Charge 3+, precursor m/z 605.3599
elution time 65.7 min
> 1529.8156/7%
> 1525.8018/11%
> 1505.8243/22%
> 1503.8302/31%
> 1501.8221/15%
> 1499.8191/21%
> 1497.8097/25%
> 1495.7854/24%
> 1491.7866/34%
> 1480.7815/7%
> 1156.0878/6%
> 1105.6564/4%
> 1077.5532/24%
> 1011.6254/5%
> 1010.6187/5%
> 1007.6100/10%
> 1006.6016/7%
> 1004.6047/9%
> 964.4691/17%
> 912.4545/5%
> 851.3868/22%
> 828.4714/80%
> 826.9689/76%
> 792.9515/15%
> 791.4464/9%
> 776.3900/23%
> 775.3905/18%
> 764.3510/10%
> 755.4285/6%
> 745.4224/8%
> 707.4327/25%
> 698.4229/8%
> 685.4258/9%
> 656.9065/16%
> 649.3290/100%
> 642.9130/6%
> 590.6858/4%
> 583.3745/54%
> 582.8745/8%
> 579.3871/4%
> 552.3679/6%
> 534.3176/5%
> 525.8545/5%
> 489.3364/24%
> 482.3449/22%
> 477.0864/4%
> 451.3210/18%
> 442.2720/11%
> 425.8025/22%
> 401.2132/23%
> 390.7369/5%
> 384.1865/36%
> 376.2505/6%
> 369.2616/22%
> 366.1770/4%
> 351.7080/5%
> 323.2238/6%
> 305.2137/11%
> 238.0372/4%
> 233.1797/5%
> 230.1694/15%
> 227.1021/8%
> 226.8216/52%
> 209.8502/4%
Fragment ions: 401.2132 [y3 +PER] | 649.3290 [y5 +FT] | 764.3510 [y6 +D] | 851.3868 [y7 +S] | 964.4691 [y8 +I] | 1077.5532 [y9 +L] | 369.2616 [b1++ +(+304.21)-K(+304.21)] | 425.8025 [b2++ +L] | 482.3449 [b3++ +I] | 525.8545 [b4++ +S] | 583.3745 [b5++ +D] | 656.9065 [b6++ +F] | 707.4327 [b7++ +T] | 384.1865 [y3-NH3] | 698.4229 [b7-H2O++] | 305.2137 [intact tag]
First choice: (+304.21)-K(+304.21)LISDFTPER (confident, 99%)
Elemental formula: C70[13C]14H138N16[15N]4O23
Theoretical neutral mass: 1813.0595 Da
Error: -0.9 ppm
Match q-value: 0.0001
Protein's organism: Bdellovibrio bacteriovorus
Residues whose order the peaks leave open: P8-R10

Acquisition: This sample is of Bdellovibrio bacteriovorus HD100 origin. Recorded for this sample: strain: HD100 and K-12 MG1655; material: cell pellet; genotype: wild type; medium: Ca/HEPES buffer. enzyme=trypsin. The spectra were recorded on Orbitrap Fusion Lumos.